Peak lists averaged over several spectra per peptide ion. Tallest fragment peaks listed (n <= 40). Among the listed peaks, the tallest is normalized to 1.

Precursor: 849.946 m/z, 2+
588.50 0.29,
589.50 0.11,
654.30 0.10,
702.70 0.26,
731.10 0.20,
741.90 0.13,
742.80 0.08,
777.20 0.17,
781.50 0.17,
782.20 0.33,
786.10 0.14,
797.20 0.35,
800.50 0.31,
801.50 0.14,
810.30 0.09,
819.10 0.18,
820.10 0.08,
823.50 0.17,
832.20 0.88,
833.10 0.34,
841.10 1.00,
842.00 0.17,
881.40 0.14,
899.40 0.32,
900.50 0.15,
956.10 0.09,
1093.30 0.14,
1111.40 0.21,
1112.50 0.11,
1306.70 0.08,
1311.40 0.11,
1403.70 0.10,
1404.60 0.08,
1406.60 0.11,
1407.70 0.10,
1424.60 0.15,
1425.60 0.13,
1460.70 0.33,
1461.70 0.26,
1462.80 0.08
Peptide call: HTGPPFYVPDAELKK
Reliability: confident, 99%
Theoretical neutral mass: 1697.8777 Da
Bond coverage: 8 of 14
Protein: Thiopurine S-methyltransferase (Tpmt, Q9Z0T0)
Location: 187-201
Taxon: Rattus norvegicus
Order taken from the database: P5-V8, P9-D10, A11-E12
Fragment matches:
  841.10 prec-H2O++
  1460.70 y13
  899.40 y8 or b8
  800.50 y7
  588.50 y5
  1461.70 y13 iso1
  1111.40 b10
  731.10 y13++
  781.50 y14++
  1424.60 b13
  801.50 y7 iso1
  881.40 b8-H2O or y8-H2O
  1425.60 b13 iso1
  1311.40 b12
  1112.50 b10 iso1
  1406.60 b13-H2O
  589.50 y5 iso1
  1403.70 y12
  1407.70 b13-H2O iso1
  1306.70 y11
  1404.60 y12 iso1

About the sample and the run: Sample: Rattus norvegicus. The spectra were recorded with CID fragmentation. The fragment scans are low resolution (about ±0.5 m/z).